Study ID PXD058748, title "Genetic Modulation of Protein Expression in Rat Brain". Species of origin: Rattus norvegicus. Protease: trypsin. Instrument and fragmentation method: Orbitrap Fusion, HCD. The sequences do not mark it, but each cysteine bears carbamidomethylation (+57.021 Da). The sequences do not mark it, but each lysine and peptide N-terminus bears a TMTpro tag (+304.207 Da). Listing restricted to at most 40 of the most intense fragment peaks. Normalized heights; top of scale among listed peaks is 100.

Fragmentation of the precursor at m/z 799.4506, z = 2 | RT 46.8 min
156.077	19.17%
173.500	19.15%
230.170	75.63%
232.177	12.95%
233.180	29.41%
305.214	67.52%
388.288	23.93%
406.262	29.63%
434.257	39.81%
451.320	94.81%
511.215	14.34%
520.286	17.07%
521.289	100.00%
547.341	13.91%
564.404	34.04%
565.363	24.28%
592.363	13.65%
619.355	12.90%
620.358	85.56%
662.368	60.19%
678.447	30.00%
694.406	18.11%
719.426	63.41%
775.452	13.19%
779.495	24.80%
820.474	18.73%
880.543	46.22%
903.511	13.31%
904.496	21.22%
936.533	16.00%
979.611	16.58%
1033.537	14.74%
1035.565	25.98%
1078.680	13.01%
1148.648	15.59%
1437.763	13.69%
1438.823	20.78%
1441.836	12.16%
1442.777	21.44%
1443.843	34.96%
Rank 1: ELDLEENK, high
Modifications: only the fixed ones; Elemental formula: C57[13C]14H118N12[15N]4O24; Calculated mass: 1596.8856 Da; Error: +0.7 ppm; Share of listed intensity explained: 33%; Bonds covered: 7 of 7; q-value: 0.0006; Measured neutral mass: 1596.887 Da; Order not fixed by the main ion series: none
Fragment assignments: y1 at 451.320 | cleaved tag at 305.214 | b3 at 662.368 | b1 at 434.257 | a1 at 406.262 | y2 at 565.363 | b5 at 904.496 | y3 at 694.406 | y5 at 936.533 | b6 at 1033.537 | b2 at 547.341 | b4 at 775.452